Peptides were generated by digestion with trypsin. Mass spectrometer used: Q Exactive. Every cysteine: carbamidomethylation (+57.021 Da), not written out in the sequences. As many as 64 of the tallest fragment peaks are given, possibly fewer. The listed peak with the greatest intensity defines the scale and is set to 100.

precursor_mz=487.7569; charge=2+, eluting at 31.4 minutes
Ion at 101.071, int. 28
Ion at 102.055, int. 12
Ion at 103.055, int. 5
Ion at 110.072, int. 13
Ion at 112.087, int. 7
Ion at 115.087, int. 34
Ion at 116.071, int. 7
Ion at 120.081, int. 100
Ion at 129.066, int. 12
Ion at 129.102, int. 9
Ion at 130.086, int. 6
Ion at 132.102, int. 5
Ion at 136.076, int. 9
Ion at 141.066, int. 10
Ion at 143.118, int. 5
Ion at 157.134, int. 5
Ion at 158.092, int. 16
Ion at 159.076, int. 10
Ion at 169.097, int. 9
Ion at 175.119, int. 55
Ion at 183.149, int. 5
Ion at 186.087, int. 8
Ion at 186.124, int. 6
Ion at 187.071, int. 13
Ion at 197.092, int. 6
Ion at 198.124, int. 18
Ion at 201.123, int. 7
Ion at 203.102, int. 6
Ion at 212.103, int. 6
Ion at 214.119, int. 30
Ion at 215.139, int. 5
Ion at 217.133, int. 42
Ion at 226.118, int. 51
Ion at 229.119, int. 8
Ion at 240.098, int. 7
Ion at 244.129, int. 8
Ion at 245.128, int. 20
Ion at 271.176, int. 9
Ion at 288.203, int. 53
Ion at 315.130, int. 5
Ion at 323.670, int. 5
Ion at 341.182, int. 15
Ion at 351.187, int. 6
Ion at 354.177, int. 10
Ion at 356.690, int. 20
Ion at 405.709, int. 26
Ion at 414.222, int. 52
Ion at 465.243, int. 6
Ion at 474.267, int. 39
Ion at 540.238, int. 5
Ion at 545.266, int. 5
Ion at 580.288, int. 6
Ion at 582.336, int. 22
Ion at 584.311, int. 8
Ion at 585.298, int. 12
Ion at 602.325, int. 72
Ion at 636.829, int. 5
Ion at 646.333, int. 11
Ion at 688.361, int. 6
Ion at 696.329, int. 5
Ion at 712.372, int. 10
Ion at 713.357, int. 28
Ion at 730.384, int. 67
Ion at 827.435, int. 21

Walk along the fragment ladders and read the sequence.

The precursor ion at m/z 487.7569 carries charge 2+, so its neutral mass is 973.499 Da.

Reading from the C-terminal end, the y series starts at water plus a proton (19.018):
y1 175.119: +156.101 = R
y2 288.203: +113.084 = L/I
y(n) 474.267: +186.064 = perhaps W, or A + D, or E + G (order unknown)
y(n) 602.325: +128.058 = Q
y(n) 730.384: +128.059 = Q
y(n) 827.435: +97.051 = P
Interval from the last y ion to the full peptide (MH+): 147.07 = F

Result: FPQQ[186.064 Da]LR, incomplete where a mass is shown. Mass does not tell L from I, so L stands for either.

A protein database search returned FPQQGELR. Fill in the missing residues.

GE weighs 186.064, for the gap of 186.064.
Whole peptide: calculated 973.498 Da, measured 973.499.

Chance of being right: 99%
Explained peaks: 120.08 imm. F | 602.33 y5+ | 730.38 y6+ | 175.12 y1+ | 288.20 y2+ | 414.22 y7++ | 226.12 int. PQ | 217.13 a2+ | 474.27 y4+ | 713.36 y6-NH3+ | 101.07 imm. Q | 405.71 y7-NH3++ | 827.44 y7+ | 245.13 b2+ | 356.69 y6-H2O++ | 198.12 int. PQ-CO | 158.09 y1-NH3+ | 187.07 int. GE | 102.06 imm. E | 585.30 y5-NH3+ | 159.08 int. GE-CO | 712.37 y6-H2O+ | 354.18 int. PQQ | 271.18 y2-NH3+ | 186.09 int. QG | 584.31 y5-H2O+ | 112.09 imm. R-NH3 | 540.24 int. PQQGE | 315.13 int. QGE